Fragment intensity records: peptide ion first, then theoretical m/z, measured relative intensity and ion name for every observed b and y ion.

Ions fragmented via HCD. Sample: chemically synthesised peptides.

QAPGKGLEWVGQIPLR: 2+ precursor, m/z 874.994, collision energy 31
  [175.1190 23] [y1]
  [200.1030 6] [b2]
  [288.2030 3] [y2]
  [297.1557 3] [b3]
  [385.2558 26] [y3]
  [498.3398 6] [y4]
  [626.3984 5] [y5]
  [683.4199 32] [y6]
  [698.4090 11] [y12++]
  [726.9197 6] [y13++]
  [775.4461 100] [y14++]
  [782.4883 24] [y7]
  [810.9647 8] [y15++]
  [968.5676 36] [y8]
  [1097.6102 34] [y9]
  [1210.6942 14] [y10]
  [1267.7157 56] [y11]
  [1395.8107 5] [y12]
  [1452.8322 6] [y13]
  [1549.8849 29] [y14]

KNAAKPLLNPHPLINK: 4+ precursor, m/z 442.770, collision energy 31
  [147.1128 38] [y1]
  [243.1452 9] [b2]
  [244.1656 4] [y4++]
  [261.1557 36] [y2]
  [292.6920 87] [y5++]
  [305.6872 6] [b6++]
  [314.1823 12] [b3]
  [361.2214 11] [y6++]
  [374.2398 30] [y3]
  [385.2194 25] [b4]
  [386.9046 7] [y10+++]
  [395.5681 10] [b11+++]
  [409.7478 23] [y7++]
  [419.2556 45] [y11+++]
  [427.9191 5] [b12+++]
  [465.6137 9] [b13+++]
  [466.7693 10] [y8++]
  [475.7927 7] [b9++]
  [487.3239 21] [y4]
  [509.3120 7] [y14+++]
  [513.3143 29] [b5]
  [523.3113 20] [y9++]
  [524.3191 17] [b10++]
  [547.3262 32] [y15+++]
  [579.8533 12] [y10++]
  [584.3766 100] [y5]
  [592.8486 26] [b11++]
  [628.3797 53] [y11++]
  [692.4272 6] [y12++]
  [721.4355 7] [y6]
  [818.4883 23] [y7]
  [932.5312 10] [y8]
  [1045.6152 5] [y9]

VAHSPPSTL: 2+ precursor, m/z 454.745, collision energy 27
  [132.1019 100] [y1]
  [171.1128 5] [b2]
  [233.1496 94] [y2]
  [246.6319 7] [b5++]
  [295.1583 12] [b6++]
  [308.1717 28] [b3]
  [320.1816 3] [y3]
  [338.6743 6] [b7++]
  [389.1981 13] [b8++]
  [395.2037 68] [b4]
  [417.2344 7] [y4]
  [492.2565 19] [b5]
  [514.2871 12] [y5]
  [589.3093 17] [b6]
  [601.3192 3] [y6]
  [676.3413 66] [b7]
  [738.3781 2] [y7]
  [777.3890 78] [b8]
  [809.4152 2] [y8]

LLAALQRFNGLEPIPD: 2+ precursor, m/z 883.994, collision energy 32
  [227.1754 5] [b2]
  [231.0975 100] [y2]
  [298.2125 5] [b3]
  [344.1816 1] [y3]
  [369.2496 4] [b4]
  [441.2344 3] [y4]
  [542.8167 3] [b10++]
  [766.4934 2] [b7]
  [913.5618 2] [b8]
  [1027.6047 3] [b9]
  [1084.6262 3] [b10]
  [1197.7102 7] [b11]
  [1285.6536 1] [y11]
  [1326.7528 25] [b12]
  [1423.8057 1] [b13]
  [1536.8896 18] [b14]
  [1540.8118 1] [y14]

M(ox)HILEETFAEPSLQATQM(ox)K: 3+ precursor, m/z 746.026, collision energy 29
  [147.1128 5] [y1]
  [285.1016 10] [b2]
  [294.1482 9] [y2]
  [361.6787 2] [y6++]
  [398.1856 18] [b3]
  [422.2068 6] [y3]
  [435.7049 9] [b7++]
  [509.2391 6] [b8++]
  [510.2632 99] [y9++]
  [511.2697 14] [b4]
  [523.2545 20] [y4]
  [544.7577 10] [b9++]
  [594.2916 27] [y5]
  [609.2790 5] [b10++]
  [640.3123 16] [b5]
  [722.3502 22] [y6]
  [769.3549 17] [b6]
  [835.4342 10] [y7]
  [857.4113 2] [b15++]
  [870.4026 46] [b7]
  [922.4662 16] [y8]
  [1017.4710 22] [b8]
  [1019.5190 100] [y9]
  [1088.5081 26] [b9]
  [1148.5616 12] [y10]
  [1217.5507 37] [b10]
  [1219.5988 6] [y11]